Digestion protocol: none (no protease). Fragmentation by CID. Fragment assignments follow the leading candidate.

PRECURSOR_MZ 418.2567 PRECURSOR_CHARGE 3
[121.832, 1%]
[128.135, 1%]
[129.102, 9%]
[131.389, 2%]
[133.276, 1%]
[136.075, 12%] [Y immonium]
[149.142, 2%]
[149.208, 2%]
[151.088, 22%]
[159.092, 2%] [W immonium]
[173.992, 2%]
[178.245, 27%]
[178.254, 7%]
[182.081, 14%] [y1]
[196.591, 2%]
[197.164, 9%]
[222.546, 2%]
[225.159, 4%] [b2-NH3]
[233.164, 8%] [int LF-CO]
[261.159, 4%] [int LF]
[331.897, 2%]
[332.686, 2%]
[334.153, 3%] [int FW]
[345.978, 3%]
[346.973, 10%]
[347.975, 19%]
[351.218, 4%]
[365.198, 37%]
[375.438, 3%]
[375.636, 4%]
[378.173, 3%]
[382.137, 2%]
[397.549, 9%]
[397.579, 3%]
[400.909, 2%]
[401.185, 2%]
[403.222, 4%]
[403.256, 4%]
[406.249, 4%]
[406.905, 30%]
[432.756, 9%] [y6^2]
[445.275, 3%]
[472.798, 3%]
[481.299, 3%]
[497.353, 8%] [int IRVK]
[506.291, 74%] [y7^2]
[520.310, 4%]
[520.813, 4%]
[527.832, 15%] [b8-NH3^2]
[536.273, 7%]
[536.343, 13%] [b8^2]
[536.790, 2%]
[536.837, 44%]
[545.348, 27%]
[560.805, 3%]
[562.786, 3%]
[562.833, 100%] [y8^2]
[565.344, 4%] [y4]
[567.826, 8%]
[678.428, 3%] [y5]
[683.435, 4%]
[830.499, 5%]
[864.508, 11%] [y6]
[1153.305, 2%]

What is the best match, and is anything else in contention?
KLFWIRVKY
Assignment confidence: 0.99
Runners-up: -

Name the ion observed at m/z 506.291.
The peak at m/z 506.291 comes from y7^2, that is, the last 7 residues (FWIRVKY), charge 2+.